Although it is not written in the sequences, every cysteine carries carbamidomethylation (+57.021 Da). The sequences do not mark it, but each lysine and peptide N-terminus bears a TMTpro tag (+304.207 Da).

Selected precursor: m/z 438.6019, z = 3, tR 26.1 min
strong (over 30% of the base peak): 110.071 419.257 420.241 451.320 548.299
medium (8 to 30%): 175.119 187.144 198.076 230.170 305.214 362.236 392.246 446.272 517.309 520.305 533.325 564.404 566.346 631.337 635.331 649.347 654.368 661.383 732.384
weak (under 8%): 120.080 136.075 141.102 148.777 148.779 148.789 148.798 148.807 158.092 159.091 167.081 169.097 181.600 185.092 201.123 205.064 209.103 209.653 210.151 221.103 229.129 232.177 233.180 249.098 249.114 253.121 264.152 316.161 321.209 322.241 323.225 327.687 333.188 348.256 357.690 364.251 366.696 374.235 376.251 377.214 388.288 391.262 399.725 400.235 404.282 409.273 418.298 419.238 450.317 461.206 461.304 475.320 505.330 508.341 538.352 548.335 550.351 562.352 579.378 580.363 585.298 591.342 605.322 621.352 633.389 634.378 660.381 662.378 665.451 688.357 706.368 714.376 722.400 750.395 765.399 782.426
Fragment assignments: y1 = 451.320, y2 = 564.404, y3 = 665.451, b1 = 362.236, b2 = 419.257, b3 = 548.299, b4 = 649.347, b5 = 750.395, b4-H2O = 631.337, b5-H2O = 732.384, a2 = 391.262, a3 = 520.305, a4 = 621.352, a5 = 722.400, whole tag = 305.214
Call: GGETTLK
How sure: very strong
Modified residues: only the fixed ones | Formula: C45[13C]14H102N10[15N]4O18 | Error: -0.7 ppm | Share of listed intensity explained: 38% | Bond coverage: 6 of 6 | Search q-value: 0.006 | From protein: Protein NDRG2 (Ndrg2, Q9QYG0) | Location: 248-254 | Neutral mass: 1312.784 Da | Order not fixed by the main ion series: none

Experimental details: The material is from Mus musculus. The sample was digested using trypsin. The instrument was Orbitrap Eclipse, and the fragmentation method was HCD.